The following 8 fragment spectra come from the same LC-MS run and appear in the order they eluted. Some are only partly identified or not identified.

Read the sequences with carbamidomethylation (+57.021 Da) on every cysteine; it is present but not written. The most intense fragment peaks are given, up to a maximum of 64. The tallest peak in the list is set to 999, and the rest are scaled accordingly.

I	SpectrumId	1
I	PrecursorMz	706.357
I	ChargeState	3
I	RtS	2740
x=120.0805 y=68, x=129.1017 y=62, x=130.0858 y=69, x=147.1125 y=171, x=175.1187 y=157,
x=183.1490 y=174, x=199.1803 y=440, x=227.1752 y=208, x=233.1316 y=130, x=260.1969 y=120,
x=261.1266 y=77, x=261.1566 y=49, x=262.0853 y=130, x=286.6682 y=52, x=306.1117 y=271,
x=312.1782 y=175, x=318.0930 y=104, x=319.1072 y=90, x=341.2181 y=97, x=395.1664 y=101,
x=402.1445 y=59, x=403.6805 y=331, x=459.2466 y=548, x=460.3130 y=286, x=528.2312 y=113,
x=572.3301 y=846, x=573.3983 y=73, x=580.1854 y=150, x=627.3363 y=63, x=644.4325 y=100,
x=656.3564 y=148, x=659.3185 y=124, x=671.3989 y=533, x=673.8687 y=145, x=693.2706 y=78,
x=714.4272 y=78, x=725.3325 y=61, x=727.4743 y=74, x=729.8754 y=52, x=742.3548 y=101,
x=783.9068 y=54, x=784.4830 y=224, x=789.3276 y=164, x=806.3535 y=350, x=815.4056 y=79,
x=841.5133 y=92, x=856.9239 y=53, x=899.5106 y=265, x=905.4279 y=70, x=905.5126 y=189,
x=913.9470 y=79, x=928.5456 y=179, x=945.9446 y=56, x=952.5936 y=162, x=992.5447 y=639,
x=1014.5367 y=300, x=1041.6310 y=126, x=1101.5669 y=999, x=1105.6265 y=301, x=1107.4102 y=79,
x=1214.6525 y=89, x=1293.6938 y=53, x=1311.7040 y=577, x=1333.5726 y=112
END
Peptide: LLNM[Oxidation]GNM[Oxidation]PLSDDLVIFHR, very strong
Assignments:
  1101.5669 y9
  572.3301 y4
  1311.7040 y11
  459.2466 y3
  671.3989 y5
  199.1803 a2
  806.3535 b7
  1014.5367 y8
  899.5106 y7
  784.4830 y6
  227.1752 b2
  312.1782 y2
  789.3276 b7-NH3
  175.1187 y1
  656.3564 y11 2+
  262.0853 int NM[Oxidation]
  659.3185 b6
  528.2312 int PLSDD
  1333.5726 b12
  318.0930 int SDD
  742.3548 b7-CH4SO
  341.2181 b3
  319.1072 int NM[Oxidation]G
  1214.6525 y10
  815.4056 y14 2+
  913.9470 y16-CH4SO 2+
  120.0805 immonium F
  945.9446 y16 2+
  1293.6938 y11-H2O
  286.6682 y4 2+
  729.8754 y12 2+

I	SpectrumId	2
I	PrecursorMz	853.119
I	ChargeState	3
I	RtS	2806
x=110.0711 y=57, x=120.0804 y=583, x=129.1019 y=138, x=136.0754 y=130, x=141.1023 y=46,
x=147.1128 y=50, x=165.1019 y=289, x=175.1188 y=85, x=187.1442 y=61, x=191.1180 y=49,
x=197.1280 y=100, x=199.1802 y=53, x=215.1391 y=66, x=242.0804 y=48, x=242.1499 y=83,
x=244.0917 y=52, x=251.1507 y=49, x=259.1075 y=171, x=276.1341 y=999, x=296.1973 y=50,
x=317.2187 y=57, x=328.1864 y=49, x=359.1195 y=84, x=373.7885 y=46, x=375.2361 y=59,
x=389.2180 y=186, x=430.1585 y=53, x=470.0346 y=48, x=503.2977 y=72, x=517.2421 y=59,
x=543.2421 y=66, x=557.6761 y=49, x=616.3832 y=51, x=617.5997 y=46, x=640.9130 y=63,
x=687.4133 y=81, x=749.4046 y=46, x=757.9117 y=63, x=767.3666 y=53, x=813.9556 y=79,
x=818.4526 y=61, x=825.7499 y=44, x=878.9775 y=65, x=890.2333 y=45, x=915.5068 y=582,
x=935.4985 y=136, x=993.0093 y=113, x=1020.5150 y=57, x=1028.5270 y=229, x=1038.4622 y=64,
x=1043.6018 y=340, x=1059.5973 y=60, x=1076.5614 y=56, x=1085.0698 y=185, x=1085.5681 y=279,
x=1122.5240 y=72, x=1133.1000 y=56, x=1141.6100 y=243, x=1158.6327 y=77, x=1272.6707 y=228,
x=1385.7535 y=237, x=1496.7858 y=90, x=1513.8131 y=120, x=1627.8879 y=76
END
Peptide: FQILADNELQLNDKPMALQTVR, very strong
Assignments:
  276.1341 b2
  120.0804 immonium F
  915.5068 y8
  1043.6018 y9
  1085.5681 y19 2+ M+1
  1141.6100 y20 2+
  1385.7535 y12
  1028.5270 y18 2+
  1272.6707 y11
  389.2180 b3
  1085.0698 y19 2+
  259.1075 b2-NH3
  935.4985 y16 2+
  1513.8131 y13
  993.0093 y17 2+
  1496.7858 y13-NH3
  175.1188 y1
  359.1195 int DNE
  242.1499 int QI
  687.4133 y6
  813.9556 y14 2+
  1158.6327 y10
  503.2977 y4
  818.4526 y7
  375.2361 y3
  1076.5614 y19-NH3 2+
  1133.1000 y20-NH3 2+
  430.1585 int ADNE
  244.0917 int NE
  616.3832 y5

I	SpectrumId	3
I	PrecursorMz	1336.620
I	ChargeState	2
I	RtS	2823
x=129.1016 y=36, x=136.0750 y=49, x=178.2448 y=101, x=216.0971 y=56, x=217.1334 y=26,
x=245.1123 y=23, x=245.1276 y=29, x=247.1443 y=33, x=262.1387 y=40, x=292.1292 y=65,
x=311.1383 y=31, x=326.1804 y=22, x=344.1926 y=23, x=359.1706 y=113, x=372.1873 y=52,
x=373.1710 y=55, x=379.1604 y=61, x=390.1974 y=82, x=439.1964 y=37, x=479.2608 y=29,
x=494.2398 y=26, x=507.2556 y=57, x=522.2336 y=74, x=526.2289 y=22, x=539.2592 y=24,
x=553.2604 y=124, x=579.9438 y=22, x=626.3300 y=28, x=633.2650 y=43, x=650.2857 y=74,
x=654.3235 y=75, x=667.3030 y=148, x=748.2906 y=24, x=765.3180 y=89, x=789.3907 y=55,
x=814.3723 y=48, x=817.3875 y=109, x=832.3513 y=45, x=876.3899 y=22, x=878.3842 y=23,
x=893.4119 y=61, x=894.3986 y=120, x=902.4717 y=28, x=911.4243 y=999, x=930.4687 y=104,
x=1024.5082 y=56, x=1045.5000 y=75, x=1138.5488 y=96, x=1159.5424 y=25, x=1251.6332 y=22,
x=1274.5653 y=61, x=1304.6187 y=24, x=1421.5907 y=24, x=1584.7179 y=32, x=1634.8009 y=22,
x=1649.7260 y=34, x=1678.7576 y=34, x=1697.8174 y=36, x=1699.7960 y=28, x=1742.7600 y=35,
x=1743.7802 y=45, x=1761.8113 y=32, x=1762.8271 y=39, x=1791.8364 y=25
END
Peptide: KSQYFYIDNDM[Oxidation]INIPFNYQDK, very strong
Assignments:
  911.4243 y7
  667.3030 y5
  553.2604 y4
  894.3986 y7-NH3
  359.1706 int PFN
  817.3875 b6
  930.4687 b7
  1138.5488 y9
  765.3180 int PFNYQD
  390.1974 y3
  1045.5000 b8
  654.3235 b5
  522.2336 int PFNY
  292.1292 int QY
  893.4119 y7-H2O
  379.1604 int SQY
  1274.5653 b10
  507.2556 b4
  216.0971 int SQ
  1024.5082 y8
  373.1710 y3-NH3
  789.3907 a6
  372.1873 y3-H2O
  136.0750 immonium Y
  814.3723 y6
  262.1387 y2
  1762.8271 b14 M+1
  439.1964 int QYF
  1697.8174 b14-CH4SO
  129.1016 y1-H2O
  1742.7600 y14
  1678.7576 y14-CH4SO
  1761.8113 b14
  311.1383 int YF
  479.2608 a4
  245.1276 int PF
  626.3300 a5
  902.4717 a7
  217.1334 int PF-CO
  1159.5424 b9
  1304.6187 prec-CH4SO 2+
  1421.5907 b11
  245.1123 y2-NH3
  344.1926 b3
  326.1804 b3-H2O
  1251.6332 y10
  526.2289 int SQYF

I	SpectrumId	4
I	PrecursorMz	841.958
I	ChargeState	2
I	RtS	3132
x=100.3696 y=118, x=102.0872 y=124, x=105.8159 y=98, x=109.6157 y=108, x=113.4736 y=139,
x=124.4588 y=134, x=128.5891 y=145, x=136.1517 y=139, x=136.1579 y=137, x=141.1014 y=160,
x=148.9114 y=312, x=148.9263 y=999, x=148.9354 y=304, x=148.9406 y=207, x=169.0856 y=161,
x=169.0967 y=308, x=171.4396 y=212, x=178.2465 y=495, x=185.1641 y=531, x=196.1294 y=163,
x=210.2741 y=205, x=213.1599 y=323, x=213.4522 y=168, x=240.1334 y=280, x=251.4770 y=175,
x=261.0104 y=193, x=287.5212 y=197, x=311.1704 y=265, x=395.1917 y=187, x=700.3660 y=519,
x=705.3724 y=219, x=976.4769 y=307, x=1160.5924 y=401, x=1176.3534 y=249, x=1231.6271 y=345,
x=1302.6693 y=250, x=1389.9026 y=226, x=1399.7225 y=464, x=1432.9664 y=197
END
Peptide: VIAPAAAIDNLCDLVK, strong
Assignments:
  185.1641 a2
  700.3660 y13 2+
  1399.7225 y13
  1160.5924 y10
  1231.6271 y11
  213.1599 b2
  976.4769 y8
  240.1334 int APA
  311.1704 int APAA
  1302.6693 y12

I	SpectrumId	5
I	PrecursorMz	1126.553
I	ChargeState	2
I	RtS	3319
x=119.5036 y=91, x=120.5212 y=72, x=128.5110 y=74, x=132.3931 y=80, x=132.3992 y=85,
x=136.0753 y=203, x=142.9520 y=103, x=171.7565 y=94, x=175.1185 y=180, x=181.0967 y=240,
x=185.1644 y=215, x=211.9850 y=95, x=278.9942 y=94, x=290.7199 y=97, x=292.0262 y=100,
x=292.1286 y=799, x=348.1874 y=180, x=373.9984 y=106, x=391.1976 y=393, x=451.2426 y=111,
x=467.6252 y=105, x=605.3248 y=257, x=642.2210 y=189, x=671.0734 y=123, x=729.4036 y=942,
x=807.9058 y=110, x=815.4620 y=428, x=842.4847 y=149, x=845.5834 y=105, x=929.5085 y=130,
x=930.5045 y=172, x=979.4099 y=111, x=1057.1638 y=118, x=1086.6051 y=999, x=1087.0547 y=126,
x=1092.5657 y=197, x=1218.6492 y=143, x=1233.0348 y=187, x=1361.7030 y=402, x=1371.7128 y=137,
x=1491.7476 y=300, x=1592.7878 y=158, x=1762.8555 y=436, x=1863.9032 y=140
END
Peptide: YQVVGNTEGSMPFLPSLAWR, strong
Assignments:
  1086.6051 y9
  729.4036 y6
  292.1286 b2
  1762.8555 y16
  1361.7030 y12
  391.1976 b3
  136.0753 immonium Y
  175.1185 y1
  842.4847 y7

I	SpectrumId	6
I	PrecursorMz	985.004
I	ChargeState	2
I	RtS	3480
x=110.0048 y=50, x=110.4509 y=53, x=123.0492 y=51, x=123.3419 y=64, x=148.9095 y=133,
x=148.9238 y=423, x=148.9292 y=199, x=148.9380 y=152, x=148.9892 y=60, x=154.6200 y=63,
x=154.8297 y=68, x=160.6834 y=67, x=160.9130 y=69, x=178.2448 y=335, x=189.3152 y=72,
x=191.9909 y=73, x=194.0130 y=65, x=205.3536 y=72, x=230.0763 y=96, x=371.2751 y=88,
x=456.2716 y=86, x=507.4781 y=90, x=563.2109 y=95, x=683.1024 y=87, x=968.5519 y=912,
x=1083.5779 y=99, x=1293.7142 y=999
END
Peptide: ADNDFLPLDPLLNNELR, strong
Assignments:
  1293.7142 y11
  968.5519 y8
  1083.5779 y9
  230.0763 int DN
  563.2109 b5

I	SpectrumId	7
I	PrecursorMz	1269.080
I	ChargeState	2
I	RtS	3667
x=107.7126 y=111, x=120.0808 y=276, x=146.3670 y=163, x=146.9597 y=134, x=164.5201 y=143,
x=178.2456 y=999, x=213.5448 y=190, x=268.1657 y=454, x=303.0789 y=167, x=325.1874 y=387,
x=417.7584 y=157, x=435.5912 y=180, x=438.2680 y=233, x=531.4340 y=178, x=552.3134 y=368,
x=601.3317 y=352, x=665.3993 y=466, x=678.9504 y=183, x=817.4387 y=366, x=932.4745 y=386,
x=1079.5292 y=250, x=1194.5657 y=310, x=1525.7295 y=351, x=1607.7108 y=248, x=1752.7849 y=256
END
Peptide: GAFDTFFTDNNIDFDADETILR, weak
Assignments:
  932.4745 y8
  817.4387 y7
  1194.5657 y10
  120.0808 immonium F
  1079.5292 y9

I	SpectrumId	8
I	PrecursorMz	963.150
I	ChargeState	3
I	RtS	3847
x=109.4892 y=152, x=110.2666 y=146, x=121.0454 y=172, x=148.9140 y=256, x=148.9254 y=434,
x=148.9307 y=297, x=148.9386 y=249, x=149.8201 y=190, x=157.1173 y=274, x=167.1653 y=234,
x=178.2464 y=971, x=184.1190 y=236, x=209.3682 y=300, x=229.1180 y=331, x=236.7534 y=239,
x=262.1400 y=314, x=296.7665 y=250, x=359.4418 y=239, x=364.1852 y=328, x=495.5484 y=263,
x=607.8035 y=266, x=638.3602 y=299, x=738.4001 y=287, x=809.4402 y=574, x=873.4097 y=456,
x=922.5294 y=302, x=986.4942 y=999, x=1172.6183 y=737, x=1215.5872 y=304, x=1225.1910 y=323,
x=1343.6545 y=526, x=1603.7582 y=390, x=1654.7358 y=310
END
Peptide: ASYSHLVDILDEMQISYIATYVIDK, strong
Assignments:
  986.4942 b9
  1172.6183 y10
  809.4402 y7
  1343.6545 b12
  873.4097 b8
  364.1852 int ISY
  262.1400 y2
  922.5294 y8
  738.4001 y6
  607.8035 b11 2+

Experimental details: Species of origin: Prevotella intermedia ATCC 25611 = DSM 20706. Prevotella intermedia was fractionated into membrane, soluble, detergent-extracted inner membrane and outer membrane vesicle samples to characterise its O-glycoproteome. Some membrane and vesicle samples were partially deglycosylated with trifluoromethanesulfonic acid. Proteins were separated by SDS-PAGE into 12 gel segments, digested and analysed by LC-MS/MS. Conditions of this sample: strain: ATCC 25611. Peptides were produced with trypsin as the protease. The data come from Orbitrap Fusion Lumos.